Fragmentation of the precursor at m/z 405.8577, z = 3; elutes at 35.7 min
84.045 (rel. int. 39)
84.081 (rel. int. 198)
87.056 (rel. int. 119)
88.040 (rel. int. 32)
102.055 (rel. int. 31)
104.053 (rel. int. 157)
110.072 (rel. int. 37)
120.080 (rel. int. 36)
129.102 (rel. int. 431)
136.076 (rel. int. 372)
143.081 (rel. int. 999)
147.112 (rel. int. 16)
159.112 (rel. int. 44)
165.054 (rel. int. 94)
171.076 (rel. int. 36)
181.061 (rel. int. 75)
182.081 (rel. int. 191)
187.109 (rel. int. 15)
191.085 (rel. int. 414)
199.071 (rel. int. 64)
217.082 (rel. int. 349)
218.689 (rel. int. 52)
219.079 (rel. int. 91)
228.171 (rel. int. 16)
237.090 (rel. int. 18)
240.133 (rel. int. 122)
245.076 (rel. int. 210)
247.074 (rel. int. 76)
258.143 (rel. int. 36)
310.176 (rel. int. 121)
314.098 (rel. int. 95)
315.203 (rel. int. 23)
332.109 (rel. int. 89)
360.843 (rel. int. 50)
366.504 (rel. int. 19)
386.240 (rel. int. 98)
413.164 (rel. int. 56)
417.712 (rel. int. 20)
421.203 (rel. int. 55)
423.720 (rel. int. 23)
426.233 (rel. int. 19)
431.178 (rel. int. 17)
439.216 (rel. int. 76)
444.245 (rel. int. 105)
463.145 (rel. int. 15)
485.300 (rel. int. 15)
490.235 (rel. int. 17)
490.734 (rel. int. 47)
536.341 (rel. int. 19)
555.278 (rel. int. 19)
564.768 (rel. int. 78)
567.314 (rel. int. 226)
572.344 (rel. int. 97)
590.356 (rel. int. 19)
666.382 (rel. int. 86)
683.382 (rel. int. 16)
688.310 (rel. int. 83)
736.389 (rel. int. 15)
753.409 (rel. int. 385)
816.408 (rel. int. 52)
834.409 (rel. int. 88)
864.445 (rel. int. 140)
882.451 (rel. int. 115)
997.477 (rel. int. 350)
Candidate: SMDESVKEKY
Reliability: very high, 99%
Lower-ranked matches: none
Modifications: none; Molecular formula: C51H82N12O20S; Calculated mass: 1214.5489 Da; Precursor mass error: +1.9 ppm; Matched intensity: 65%; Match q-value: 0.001; Source protein: Kinesin-like protein KIF13B (KIF13B, Q9NQT8); Protein positions: 64-73; Organism: Homo sapiens; Observed mass: 1214.551 Da
Ions assigned: 191.085 [a2], 753.409 [y6], 136.076 [imm(Y)], 997.477 [y8], 217.082 [internal-ES], 567.314 [y4], 245.076 [internal-DE], 84.081 [imm(K-NH3)], 182.081 [y1], 104.053 [imm(M)], 864.445 [y7-H2O], 240.133 [internal-KE-H2O], 310.176 [y2], 882.451 [y7], 444.245 [internal-ESVK], 386.240 [internal-KEK], 314.098 [internal-DES-H2O], 219.079 [b2], 332.109 [internal-DES], 666.382 [y5], 564.768 [y9++], 247.074 [internal-MD], 439.216 [y3], 199.071 [internal-ES-H2O], 421.203 [y3-H2O], 490.734 [y8-NH3++], 159.112 [internal-SV-CO], 84.045 [imm(E-H2O)], 258.143 [internal-KE], 88.040 [imm(D)], 102.055 [imm(E)], 315.203 [internal-SVK], 490.235 [y8-H2O++], 431.178 [internal-DESV], 228.171 [internal-VK], 736.389 [y6-NH3], 187.109 [internal-SV], 463.145 [b4]

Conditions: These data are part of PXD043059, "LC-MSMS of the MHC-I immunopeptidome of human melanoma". The sample was sourced from Homo sapiens. Experimental condition: extract: MHC class I immunoprecipitated peptides. Digestion protocol: none (no protease). Spectrometer: orbitrap.